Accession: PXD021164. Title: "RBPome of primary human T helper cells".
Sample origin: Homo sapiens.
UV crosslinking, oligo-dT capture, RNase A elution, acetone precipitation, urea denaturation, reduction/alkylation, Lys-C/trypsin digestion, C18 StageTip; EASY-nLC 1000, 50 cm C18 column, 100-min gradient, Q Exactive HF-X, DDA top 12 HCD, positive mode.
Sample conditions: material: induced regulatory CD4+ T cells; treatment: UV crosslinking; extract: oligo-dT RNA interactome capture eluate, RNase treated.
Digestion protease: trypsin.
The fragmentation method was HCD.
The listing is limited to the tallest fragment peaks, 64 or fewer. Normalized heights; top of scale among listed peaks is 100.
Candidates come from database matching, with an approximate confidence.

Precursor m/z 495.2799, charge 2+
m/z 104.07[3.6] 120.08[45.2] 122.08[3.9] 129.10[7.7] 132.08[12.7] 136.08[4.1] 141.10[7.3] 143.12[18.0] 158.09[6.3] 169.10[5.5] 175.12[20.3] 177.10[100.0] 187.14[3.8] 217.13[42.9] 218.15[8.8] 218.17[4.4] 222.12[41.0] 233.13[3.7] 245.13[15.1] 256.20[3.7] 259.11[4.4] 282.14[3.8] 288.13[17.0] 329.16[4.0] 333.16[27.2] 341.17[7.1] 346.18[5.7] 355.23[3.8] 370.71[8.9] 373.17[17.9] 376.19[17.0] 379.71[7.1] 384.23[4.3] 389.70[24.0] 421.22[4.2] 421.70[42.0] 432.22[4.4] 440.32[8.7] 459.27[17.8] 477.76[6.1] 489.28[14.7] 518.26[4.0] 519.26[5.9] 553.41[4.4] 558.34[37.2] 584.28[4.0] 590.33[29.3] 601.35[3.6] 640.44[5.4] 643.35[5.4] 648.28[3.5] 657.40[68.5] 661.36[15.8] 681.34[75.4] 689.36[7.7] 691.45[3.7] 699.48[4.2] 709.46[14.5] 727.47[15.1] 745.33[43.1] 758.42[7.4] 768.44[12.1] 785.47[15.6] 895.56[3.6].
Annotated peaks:
175.12  y1
346.18  y3
459.27  y4
558.34  y5
657.40  y6
785.47  y7
333.16  b2
432.22  b3
758.42  b6
158.09  y1-NH3
329.16  y3-NH3
768.44  y7-NH3
177.10  a1
120.08  F immonium
Candidate: [Carbamidomethyl]-FQVVINGR
Reliability: fairly confident
PTMs: carbamidomethylation on the N-terminus
Molecular formula: C44H72N14O12
Mass error: -0.2 ppm
Taxon: Homo sapiens
Precursor neutral mass: 988.545 Da